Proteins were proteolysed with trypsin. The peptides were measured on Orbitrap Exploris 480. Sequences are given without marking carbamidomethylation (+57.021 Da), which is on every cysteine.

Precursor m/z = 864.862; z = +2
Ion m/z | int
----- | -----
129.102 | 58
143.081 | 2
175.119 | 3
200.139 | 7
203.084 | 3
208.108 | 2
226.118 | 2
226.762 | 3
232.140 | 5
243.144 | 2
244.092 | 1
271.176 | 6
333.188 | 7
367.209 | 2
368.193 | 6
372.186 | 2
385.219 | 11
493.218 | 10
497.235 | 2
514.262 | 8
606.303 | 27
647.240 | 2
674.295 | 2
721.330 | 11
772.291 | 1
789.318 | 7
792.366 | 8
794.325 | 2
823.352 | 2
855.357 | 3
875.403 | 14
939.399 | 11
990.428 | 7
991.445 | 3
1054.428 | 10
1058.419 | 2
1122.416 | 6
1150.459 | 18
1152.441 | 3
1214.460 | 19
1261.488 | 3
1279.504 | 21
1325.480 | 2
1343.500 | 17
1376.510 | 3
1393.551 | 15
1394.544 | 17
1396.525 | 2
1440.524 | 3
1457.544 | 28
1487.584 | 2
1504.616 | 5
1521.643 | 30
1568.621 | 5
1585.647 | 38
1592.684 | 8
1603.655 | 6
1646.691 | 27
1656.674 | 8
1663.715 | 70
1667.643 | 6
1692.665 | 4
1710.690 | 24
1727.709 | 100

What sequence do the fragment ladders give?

Given a precursor m/z of 864.862 and a charge of 2+, the neutral mass equals 1727.709 Da.

y fragments, read from the C-terminus, starting with one water and one proton (19.018):
y1 175.119: +156.101 = R
y2 232.140: +57.021 = G
y3 333.188: +101.048 = T
y4 493.218: +160.030 = C(+57.02)
y5 606.303: +113.085 = L/I
y6 721.330: +115.027 = D
y7 792.366: +71.036 = A
y8 939.399: +147.033 = M(+15.99)
y9 1054.428: +115.029 = D
y10 1214.460: +160.032 = C(+57.02)
y11 1343.500: +129.040 = E
Beyond the last y ion, up to the whole peptide (MH+): 385.22 = residues left unassigned

b ladder, starting at 1.007 for a proton, read from the N-terminus:
b2 143.081: +142.074 = tentatively A + A
b3 271.176: +128.095 = K
b? 1396.525: +1125.349 = residues left unassigned
Gap from the last b ion to MH+ - H2O: 314.18 = a gap, perhaps K + W

From b 271.176, y 1343.500 and the neutral mass: 115.05 = D

What the steps support is [142.074]KDECDM(+15.99)ADLCTGR; they leave the rest open. Mass does not tell L from I, so L stands for either.

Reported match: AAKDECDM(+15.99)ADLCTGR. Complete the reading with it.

142.074: AA, 142.074 by calculation
The peptide's calculated mass is 1727.691 Da.

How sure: strong
Peaks accounted for:
| m/z | ion |
|---|---|
| 175.119 | y1+ |
| 232.140 | y2+ |
| 333.188 | y3+ |
| 493.218 | y4+ |
| 606.303 | y5+ |
| 721.330 | y6+ |
| 792.366 | y7+ |
| 939.399 | y8+ |
| 1054.428 | y9+ |
| 1214.460 | y10+ |
| 1343.500 | y11+ |
| 143.081 | b2+ |
| 271.176 | b3+ |
| 1396.525 | b12+ |
| 875.403 | y8-CH4SO+ |
| 990.428 | y9-CH4SO+ |
| 1150.459 | y10-CH4SO+ |
| 1279.504 | y11-CH4SO+ |
| 1325.480 | y11-H2O+ |
| 1440.524 | y12-H2O+ |
| 1568.621 | y13-H2O+ |
| 368.193 | b4-H2O+ |
| 497.235 | b5-H2O+ |
| 772.291 | b7-H2O+ |